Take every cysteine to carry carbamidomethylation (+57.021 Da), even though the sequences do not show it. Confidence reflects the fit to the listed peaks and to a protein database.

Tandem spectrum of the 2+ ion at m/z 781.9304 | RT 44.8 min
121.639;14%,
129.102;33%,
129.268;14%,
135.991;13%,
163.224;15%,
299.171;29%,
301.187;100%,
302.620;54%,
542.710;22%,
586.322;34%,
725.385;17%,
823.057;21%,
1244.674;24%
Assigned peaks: 301.187 (y3+), 586.322 (y6+), 725.385 (y14++), 299.171 (b3+), 129.102 (y1-H2O+), 1244.674 (b12-H2O+)
Assignment: LGQISLHIDPSTPGK (90%)
Mods: none | Error: -0.1 ppm | Explained intensity: 61% | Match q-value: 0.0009 | From protein: fumarate reductase (NADH) (ASPBRDRAFT_43079, A0A1L9UJ02) | Position in protein: 348-362 | Taxon: Aspergillus brasiliensis | Precursor neutral mass: 1561.846 Da

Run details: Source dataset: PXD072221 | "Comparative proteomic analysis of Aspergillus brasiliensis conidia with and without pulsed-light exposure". Sample species: Aspergillus brasiliensis CBS 101740. Recorded for this sample: strain: CBS 101740; material: conidia; treatment: untreated control; dose: 0 J/cm2. The protease used was trypsin. For these measurements the instrument was Q Exactive HF.